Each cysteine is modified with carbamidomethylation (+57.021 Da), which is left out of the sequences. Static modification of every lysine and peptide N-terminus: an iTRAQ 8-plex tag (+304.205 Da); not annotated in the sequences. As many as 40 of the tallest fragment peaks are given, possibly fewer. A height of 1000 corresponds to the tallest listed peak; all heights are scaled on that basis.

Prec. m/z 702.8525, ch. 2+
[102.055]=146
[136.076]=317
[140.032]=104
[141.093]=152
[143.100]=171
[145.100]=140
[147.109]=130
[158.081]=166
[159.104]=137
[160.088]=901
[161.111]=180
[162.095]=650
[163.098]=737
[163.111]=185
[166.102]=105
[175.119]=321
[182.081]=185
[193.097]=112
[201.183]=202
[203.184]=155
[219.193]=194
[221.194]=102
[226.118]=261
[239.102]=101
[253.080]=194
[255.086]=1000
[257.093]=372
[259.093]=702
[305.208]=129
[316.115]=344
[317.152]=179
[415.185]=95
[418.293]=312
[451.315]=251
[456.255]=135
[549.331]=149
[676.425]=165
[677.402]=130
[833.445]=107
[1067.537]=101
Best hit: IMQSSSEVGY (prob. 0.80)
Interpreted peaks: 182.081 -> y1 +Y; 239.102 -> y2 +G; 418.293 -> b1 +I; 549.331 -> b2 +M; 677.402 -> b3 +Q; 1067.537 -> b7; 833.445 -> b5-H2O; 102.055 -> immonium E; 136.076 -> immonium Y

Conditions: The origin of the sample is Homo sapiens. Conditions of this sample: material: uterosacral ligament connective tissue. Proteins were digested with trypsin. Which instrument? Q Exactive.